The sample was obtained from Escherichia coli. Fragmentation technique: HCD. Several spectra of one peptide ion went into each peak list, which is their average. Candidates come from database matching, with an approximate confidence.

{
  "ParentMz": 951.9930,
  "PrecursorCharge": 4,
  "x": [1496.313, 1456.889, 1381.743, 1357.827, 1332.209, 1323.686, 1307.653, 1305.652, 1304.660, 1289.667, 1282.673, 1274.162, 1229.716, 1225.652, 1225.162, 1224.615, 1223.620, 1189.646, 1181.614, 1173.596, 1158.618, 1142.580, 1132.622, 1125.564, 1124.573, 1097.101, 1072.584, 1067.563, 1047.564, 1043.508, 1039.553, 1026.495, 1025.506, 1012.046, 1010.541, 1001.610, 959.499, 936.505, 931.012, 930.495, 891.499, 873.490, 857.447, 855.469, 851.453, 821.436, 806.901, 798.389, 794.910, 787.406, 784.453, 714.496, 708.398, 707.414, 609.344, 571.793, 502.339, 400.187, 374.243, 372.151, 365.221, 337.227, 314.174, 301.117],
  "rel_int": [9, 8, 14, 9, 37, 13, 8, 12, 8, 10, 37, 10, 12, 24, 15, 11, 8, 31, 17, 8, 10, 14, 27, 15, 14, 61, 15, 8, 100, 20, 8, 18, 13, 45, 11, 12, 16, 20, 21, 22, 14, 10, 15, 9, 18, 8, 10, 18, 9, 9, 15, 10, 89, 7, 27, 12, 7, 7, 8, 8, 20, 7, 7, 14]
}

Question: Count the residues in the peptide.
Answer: Length: 36 residues.

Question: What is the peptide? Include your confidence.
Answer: SVANSQDIDLVVDANAVAYNSSDVKDITADVLKQVK (very strong)

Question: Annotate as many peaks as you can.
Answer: 1047.564 (y19^2), 1097.101 (y20^2), 1012.046 (y18^2), 1332.209 (y25^2), 1282.673 (y24^2), 1189.646 (y22^2), 1132.622 (y21^2), 1225.652 (y23^2 M+1), 1043.508 (b10), 1026.495 (b10-NH3), 1125.564 (b11-NH3), 1225.162 (y23^2), 1124.573 (b11-H2O), 1381.743 (y26^2), 301.117 (internal DAN), 1142.580 (b11), 1025.506 (b10-H2O), 1323.686 (y25-NH3^2), 1001.610 (y9), 1229.716 (y11), 1224.615 (b12-NH3), 873.490 (y16^2), 1274.162 (y24-NH3^2), 714.496 (y6), 1357.827 (y12), 1456.889 (y13), 374.243 (y3), 372.151 (internal DANA), 502.339 (y4), 314.174 (internal VVD), 400.187 (internal VDAN)

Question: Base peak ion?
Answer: The ion y19^2 accounts for m/z 1047.564: the last 19 residues (AYNSSDVKDITADVLKQVK), charge 2+.